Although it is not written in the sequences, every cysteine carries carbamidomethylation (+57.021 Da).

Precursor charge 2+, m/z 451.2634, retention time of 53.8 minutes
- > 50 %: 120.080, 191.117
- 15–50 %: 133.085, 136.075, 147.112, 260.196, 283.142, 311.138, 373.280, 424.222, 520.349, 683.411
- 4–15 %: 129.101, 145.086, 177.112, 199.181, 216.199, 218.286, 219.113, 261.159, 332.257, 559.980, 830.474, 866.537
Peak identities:
mz,ion
147.11,y1
260.20,y2
373.28,y3
520.35,y4
683.41,y5
830.47,y6
219.11,b2
129.10,y1-H2O
191.12,a2
261.16,int FL
283.14,int FY-CO
311.14,int FY
424.22,int YFL
120.08,imm(F)
136.08,imm(Y)
Interpretation: AFYFLLK
Probability correct: 99%
Modifications: none; Chemical formula: C48H68N8O9; Monoisotopic mass: 900.5109 Da; Intensity explained: 83%; Observed mass: 900.512 Da; Stretches of unproven order: none

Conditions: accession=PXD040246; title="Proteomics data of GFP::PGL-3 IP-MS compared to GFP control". The sample was taken from Caenorhabditis elegans. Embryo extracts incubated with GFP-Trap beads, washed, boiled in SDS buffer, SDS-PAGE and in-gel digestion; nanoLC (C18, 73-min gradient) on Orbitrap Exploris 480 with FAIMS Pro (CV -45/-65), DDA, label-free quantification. Sample details: material: embryos; treatment: heat stress (26 °C); extract: GFP-Trap immunoprecipitation. Proteolytic enzyme: trypsin. Mass spectrometer Orbitrap Exploris 480, fragmentation HCD.